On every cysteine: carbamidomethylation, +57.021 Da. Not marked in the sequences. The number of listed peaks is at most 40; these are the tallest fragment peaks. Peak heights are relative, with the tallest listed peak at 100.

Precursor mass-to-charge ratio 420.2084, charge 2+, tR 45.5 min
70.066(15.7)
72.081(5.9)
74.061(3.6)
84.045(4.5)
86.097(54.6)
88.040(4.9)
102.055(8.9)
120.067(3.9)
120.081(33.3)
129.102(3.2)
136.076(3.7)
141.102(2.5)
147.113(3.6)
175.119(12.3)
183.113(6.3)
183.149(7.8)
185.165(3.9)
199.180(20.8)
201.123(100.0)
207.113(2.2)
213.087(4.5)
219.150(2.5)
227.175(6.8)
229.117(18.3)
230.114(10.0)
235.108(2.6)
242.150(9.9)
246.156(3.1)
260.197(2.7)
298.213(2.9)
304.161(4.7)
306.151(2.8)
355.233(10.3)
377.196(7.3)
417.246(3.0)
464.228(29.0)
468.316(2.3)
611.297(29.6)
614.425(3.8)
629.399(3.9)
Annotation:
y1+ +R: 175.119
y2+ +A: 246.156
y3+ +M: 377.196
y4+ +S: 464.228
y5+ +F: 611.297
y5++: 306.151
b2+ +DL: 229.117
a1+: 88.040
a2+: 201.123
int(FS-CO): 207.113
int(FS): 235.108
L/I immonium: 86.097
F immonium: 120.081
Peptide call: DLFSMAR (confidence 0.99)
Modified residues: none
Theoretical neutral mass: 838.4007 Da
Error: +1.8 ppm
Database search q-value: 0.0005
Order taken from the database: D1-L2

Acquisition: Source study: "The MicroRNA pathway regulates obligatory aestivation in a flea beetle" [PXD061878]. Sampled organism(s): Psylliodes chrysocephalus. Sample conditions: material: whole body, adult females (pool of 4). The proteins were cleaved with trypsin. The instrument in this experiment was Q Exactive; ions were fragmented by HCD.